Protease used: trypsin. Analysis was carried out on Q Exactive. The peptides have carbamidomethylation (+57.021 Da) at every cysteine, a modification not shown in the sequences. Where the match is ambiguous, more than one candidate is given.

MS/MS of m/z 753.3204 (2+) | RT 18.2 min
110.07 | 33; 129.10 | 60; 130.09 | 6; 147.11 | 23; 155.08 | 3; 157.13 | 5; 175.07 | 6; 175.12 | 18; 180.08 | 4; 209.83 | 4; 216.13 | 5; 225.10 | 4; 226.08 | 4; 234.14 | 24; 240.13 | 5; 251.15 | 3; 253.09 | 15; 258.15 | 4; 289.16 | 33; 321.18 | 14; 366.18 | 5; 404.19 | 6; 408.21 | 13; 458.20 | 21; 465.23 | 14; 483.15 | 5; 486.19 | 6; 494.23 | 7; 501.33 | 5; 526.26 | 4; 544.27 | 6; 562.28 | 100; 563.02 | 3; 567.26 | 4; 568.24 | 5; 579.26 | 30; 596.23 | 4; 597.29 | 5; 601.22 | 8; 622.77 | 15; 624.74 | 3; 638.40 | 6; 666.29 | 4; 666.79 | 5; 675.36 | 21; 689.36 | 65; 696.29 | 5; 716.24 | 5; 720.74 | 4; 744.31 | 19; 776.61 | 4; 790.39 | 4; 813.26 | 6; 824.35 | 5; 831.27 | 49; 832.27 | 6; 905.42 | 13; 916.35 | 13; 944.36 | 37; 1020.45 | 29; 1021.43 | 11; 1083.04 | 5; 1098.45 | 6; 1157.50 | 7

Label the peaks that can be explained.
147.11 -> y1 +K; 234.14 -> y2 +S; 321.18 -> y3 +S; 408.21 -> y4 +S; 465.23 -> y5 +G; 562.28 -> y6 +P; 675.36 -> y7 +L; 790.39 -> y8 +D; 905.42 -> y9 +D; 1020.45 -> y10 +D; 1157.50 -> y11 +H; 579.26 -> y11++; 622.77 -> y12++ +S; 666.29 -> y13++ +S; 175.07 -> b2 +SS; 486.19 -> b5 +SSH; 601.22 -> b6 +D; 716.24 -> b7 +D; 831.27 -> b8 +D; 944.36 -> b9 +L; 1098.45 -> b11 +PG; 129.10 -> y1-H2O; 130.09 -> y1-NH3; 216.13 -> y2-H2O; 544.27 -> y6-H2O; 813.26 -> b8-H2O; 458.20 -> a5; 916.35 -> a9; 744.31 -> p-H2O++; 155.08 -> int. PG; 225.10 -> int. SH; 253.09 -> int. HD; 483.15 -> int. HDDD; 110.07 -> immonium H; 666.79 -> y13++ iso1

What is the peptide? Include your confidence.
SSSSHDDDLPGSSSK - 99%

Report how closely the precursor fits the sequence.
theoretical_mz=753.3212; error=-1.0 ppm.